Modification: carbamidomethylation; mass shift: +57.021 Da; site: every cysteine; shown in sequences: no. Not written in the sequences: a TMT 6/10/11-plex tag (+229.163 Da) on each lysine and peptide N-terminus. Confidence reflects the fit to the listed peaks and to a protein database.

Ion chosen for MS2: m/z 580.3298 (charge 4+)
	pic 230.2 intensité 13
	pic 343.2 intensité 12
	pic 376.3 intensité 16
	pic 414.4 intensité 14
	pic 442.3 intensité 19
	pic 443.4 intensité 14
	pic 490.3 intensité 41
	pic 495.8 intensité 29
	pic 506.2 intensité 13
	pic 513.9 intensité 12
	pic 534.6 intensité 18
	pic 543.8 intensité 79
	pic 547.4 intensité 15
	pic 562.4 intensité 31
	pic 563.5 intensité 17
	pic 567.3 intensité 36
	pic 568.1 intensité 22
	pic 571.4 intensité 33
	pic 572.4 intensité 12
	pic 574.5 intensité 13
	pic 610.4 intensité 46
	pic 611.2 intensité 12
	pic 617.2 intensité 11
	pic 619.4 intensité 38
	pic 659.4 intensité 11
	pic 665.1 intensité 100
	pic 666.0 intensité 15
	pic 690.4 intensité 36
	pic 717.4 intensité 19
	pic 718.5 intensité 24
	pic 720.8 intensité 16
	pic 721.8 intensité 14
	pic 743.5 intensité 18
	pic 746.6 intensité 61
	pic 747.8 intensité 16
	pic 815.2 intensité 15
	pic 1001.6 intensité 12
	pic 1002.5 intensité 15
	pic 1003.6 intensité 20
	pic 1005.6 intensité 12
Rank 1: LLGAEEKEYHAEGGK (prob. 99%)
Chemical formula: C95[13C]12H171N22[15N]3O31
Share of listed intensity explained: 51%
Bonds covered: 7 of 14
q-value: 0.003
Peaks accounted for:
b8²⁺: 665.1
b10³⁺: 543.8
b9²⁺: 746.6
b12³⁺: 610.4
y3: 490.3
y4: 619.4
y5: 690.4
y7²⁺: 495.8
y1: 376.3
b10²⁺: 815.2
y6²⁺: 414.4
b1: 343.2
y14³⁺: 659.4

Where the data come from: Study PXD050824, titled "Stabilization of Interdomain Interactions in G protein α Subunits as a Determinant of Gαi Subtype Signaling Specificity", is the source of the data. Origin (species): Homo sapiens. The proteins had been digested by trypsin. Instrument = Orbitrap Fusion; fragmentation = CID. Fragment m/z values are accurate only to about 0.5.